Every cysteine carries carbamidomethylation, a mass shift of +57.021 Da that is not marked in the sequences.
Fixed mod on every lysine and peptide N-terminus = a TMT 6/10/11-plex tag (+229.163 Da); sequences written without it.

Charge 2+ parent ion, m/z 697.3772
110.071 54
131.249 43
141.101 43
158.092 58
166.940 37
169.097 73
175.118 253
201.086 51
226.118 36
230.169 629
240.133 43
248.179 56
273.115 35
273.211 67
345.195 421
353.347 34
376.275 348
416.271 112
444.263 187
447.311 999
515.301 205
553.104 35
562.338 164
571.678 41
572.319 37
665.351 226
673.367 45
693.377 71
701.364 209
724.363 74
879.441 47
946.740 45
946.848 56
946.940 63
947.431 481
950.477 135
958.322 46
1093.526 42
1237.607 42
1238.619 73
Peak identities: 230.169: tag ion, 345.195: b1, 376.275: y1, 416.271: a2, 444.263: b2, 447.311: y2, 515.301: b3, 562.338: y3, 572.319: b4, 673.367: a5, 693.377: y4, 701.364: b5, 879.441: y6, 947.431: b7, 950.477: y7
Candidate peptides:
1. DVAGEMN(deam)AK | 99%
PTMs: deamidation on N7 | Bond coverage: 8 of 8 | Neutral mass: 1392.740 Da | Order taken from the database: none

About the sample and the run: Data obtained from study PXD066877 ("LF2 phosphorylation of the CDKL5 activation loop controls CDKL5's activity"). The sample is from Chlamydomonas reinhardtii. Conditions of this sample: method: TMT 6-plex, Q Exactive Plus. The protease here was trypsin. The fragmentation method was HCD.